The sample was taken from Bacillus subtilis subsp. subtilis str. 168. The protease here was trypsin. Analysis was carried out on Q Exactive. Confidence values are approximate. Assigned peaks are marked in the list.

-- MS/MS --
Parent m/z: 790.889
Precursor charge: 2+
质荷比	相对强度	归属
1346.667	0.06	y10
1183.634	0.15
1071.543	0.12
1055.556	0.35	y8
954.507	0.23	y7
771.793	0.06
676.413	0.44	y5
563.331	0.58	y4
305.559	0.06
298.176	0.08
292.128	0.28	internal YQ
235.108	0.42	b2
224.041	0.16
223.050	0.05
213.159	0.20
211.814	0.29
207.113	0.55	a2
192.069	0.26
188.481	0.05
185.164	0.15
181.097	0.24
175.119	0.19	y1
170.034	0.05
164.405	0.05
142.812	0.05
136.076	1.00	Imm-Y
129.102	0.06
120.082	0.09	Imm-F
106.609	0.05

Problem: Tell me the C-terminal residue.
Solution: R = arginine.

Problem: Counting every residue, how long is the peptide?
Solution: 12 residues.

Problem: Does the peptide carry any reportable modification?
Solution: No modification to report.

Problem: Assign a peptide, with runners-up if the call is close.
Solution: {"SFYQTYDIPYKR": "secure"}

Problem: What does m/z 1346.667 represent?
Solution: The ion at m/z 1346.667 is y10, corresponding to the last 10 residues (YQTYDIPYKR), charge 1+.

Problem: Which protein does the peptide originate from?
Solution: Uncharacterized ATPase YjoB (yjoB, O34703), residues 210 to 221.

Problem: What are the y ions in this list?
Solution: y1, y4, y5, y7, y8 and y10.